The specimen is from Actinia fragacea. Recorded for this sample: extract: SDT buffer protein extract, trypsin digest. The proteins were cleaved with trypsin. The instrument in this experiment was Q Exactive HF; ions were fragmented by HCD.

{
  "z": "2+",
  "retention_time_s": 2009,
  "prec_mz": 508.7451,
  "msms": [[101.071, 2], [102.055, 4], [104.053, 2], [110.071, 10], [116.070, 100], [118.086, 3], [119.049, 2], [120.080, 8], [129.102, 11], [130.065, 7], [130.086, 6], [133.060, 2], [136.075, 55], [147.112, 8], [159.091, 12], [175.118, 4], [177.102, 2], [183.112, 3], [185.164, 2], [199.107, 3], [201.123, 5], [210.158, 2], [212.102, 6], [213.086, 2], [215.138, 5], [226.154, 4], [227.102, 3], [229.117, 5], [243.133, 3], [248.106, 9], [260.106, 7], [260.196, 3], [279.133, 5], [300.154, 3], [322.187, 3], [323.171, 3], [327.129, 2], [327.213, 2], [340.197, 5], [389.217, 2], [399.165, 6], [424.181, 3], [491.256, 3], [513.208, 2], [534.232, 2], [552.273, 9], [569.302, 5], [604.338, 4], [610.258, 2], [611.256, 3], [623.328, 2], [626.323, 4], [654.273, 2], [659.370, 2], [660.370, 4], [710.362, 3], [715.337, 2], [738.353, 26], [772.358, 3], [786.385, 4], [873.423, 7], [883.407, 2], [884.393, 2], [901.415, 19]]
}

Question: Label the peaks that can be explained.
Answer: 116.070 = y1 +P | 279.133 = y2 +Y | 226.154 = b2 +KP | 340.197 = b3 +N | 552.273 = b5 +PD | 738.353 = b6 +W | 901.415 = b7 +Y | 322.187 = b3-H2O | 323.171 = b3-NH3 | 883.407 = b7-H2O | 884.393 = b7-NH3 | 710.362 = a6 | 873.423 = a7 | 212.102 = int(PN) | 213.086 = int(PD) | 327.129 = int(NPD) | 399.165 = int(PDW) | 424.181 = int(PNPD) | 513.208 = int(NPDW) | 610.258 = int(PNPDW) | 136.075 = Y immonium | 159.091 = W immonium

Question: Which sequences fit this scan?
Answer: KPNPDWYP - firm

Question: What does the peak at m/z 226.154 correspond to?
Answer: The peak at m/z 226.154 is b2: the first 2 residues (KP), charge 1+.

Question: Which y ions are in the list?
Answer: y1 and y2.

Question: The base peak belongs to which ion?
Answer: The peak at m/z 116.070 comes from y1, that is, the last residue (P), charge 1+.